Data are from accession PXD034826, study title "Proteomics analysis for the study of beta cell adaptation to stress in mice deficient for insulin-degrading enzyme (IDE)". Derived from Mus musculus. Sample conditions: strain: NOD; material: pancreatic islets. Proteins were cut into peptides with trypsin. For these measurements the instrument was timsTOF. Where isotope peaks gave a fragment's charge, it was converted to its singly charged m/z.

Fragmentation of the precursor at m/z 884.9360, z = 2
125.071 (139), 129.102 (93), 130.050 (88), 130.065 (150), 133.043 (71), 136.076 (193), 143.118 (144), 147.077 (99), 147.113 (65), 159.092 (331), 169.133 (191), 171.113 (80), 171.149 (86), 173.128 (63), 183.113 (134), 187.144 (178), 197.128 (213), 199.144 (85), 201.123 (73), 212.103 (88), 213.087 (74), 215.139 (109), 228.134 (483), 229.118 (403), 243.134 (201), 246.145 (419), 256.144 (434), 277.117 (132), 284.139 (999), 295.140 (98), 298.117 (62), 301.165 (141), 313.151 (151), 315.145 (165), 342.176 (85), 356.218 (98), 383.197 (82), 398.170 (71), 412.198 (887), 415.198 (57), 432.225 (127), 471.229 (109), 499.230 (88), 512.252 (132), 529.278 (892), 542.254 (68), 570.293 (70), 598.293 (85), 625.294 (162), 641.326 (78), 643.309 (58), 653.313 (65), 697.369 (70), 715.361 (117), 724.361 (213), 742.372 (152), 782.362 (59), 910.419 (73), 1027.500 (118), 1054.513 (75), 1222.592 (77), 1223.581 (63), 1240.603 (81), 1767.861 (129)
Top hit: VVGGQEATPNTWPWQV
Posterior probability: 0.99
Mods: none
Calculated monoisotopic mass: 1767.8580 Da
Mass error: -0.3 ppm
Intensity explained: 50%
Bonds covered: 8 of 15
From protein: Chymotrypsin-like elastase family member 2A (Cela2a, P05208)
Position in protein: 31-46
Measured neutral mass: 1767.857 Da
Specificity: one end was not made by the enzyme
Peaks accounted for: 529.278 y4 | 412.198 int(PWQ) | 228.134 y2-H2O | 246.145 y2 | 229.118 y2-NH3 | 159.092 imm. W | 724.361 b8-H2O | 742.372 b8 | 313.151 int(TPN) | 512.252 y4-NH3 | 432.225 y3 | 1027.500 y8 | 715.361 y5 | 295.140 int(TPN-H2O) | 499.230 int(PNTW) | 171.149 a2 | 199.144 b2 | 342.176 int(VGGQ) | 1240.603 b12 | 641.326 b7 | 1222.592 b12-H2O | 1054.513 b11 | 570.293 b6 | 1223.581 b12-NH3 | 782.362 int(PNTWPW) | 415.198 y3-NH3